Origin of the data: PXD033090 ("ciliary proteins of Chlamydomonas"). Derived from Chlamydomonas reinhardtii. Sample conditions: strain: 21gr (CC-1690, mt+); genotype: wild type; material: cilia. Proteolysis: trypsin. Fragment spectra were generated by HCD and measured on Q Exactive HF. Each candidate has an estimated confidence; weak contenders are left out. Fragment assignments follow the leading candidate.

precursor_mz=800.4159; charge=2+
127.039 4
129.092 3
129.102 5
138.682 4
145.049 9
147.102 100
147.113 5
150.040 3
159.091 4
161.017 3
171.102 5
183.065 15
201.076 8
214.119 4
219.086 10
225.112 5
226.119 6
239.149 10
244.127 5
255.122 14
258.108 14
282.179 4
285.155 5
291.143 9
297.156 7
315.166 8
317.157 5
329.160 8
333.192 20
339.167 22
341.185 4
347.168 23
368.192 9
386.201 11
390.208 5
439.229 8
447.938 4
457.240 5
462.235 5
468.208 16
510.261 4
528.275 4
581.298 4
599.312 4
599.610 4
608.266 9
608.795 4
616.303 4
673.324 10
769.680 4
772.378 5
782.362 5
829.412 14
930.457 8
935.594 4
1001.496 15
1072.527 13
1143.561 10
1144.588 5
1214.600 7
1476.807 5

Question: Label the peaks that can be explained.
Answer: y(4) (390.208); y(6) +PE (616.303); y(7) +G (673.324); y(9) +GV (829.412); y(10) +T (930.457); y(11) +A (1001.496); y(12) +A (1072.527); y(13) +A (1143.561); y(14) +A (1214.600); b(3) +ATA (244.127); b(4) +A (315.166); b(5) +A (386.201); b(6) +A (457.240); b(7) +A (528.275); b(8) +A (599.312); b(3)-H2O (226.119); b(4)-H2O (297.156); b(5)-H2O (368.192); b(6)-H2O (439.229); b(7)-H2O (510.261); b(8)-H2O (581.298); internal AAA (214.119); internal AAAA (285.155)

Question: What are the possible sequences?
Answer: ATAAAAAAATGVGPEASGR
Conf.: good, 90%

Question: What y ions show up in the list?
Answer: y4, y6, y7, y9, y10, y11, y12, y13 and y14.

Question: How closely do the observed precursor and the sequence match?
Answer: A theoretical m/z of 800.4079 puts the error at +10.0 ppm.

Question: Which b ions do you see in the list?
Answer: b3, b4, b5, b6, b7 and b8.

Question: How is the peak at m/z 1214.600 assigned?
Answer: For m/z 1214.600, the assignment is y(14): the last 14 residues (AAAATGVGPEASGR), charge 1+.